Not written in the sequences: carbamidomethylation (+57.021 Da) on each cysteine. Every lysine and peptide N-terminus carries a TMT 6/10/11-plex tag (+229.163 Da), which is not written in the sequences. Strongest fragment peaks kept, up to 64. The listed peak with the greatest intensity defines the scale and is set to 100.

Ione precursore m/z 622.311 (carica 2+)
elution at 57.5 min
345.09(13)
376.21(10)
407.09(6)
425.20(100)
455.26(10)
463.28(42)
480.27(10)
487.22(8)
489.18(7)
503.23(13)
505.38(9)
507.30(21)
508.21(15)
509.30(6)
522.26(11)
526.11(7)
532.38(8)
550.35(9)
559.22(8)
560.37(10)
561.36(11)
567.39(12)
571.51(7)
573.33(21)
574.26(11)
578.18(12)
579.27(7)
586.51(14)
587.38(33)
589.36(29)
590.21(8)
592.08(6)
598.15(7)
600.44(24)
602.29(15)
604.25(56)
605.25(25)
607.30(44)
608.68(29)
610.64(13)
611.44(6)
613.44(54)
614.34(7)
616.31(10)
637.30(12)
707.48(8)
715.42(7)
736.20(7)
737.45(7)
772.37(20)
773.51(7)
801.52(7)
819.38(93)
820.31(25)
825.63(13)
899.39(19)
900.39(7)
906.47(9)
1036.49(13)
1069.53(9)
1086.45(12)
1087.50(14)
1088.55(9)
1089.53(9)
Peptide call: DYVPDSYR (confident, 99%)
Formula: C53[13C]4H83N12[15N]O18; Calculated monoisotopic mass: 1242.6084 Da; Intensity explained: 42%; Bonds covered: 6 of 7; Protein: Protein PRRC2B (PRRC2B, Q5JSZ5); Neutral mass: 1242.607 Da
Peak annotations: 425.20 y3, 637.30 y5, 736.20 y6, 899.39 y7, 345.09 b1, 508.21 b2, 607.30 b3, 819.38 b5, 906.47 b6, 1069.53 b7, 407.09 y3-H2O, 589.36 b3-H2O, 480.27 a2, 613.44 precursor-H2O++, 509.30 b2 iso1, 590.21 b3-H2O iso1, 820.31 b5 iso1, 900.39 y7 iso1

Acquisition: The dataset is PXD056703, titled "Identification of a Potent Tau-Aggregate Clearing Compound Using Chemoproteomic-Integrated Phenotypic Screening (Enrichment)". Sample source (organism): Homo sapiens. Chemoproteomic target identification for a tau-aggregate clearing compound: SH-SY5Y cells were treated with photoaffinity/alkyne probe compounds with or without excess competitor compound, and probe-labelled proteins were enriched and quantified by TMT multiplexing. The study aims to find the protein targets (e.g. ER thioredoxin-domain proteins) that mediate tau aggregate clearance. Sample conditions: strain: SH-SY5Y; material: cell lysate; extract: streptavidin enrichment of probe-labelled proteins. Peptides were generated by digestion with trypsin. These are CID spectra acquired on Orbitrap Fusion Lumos. The fragment scans are low resolution (about ±0.5 m/z).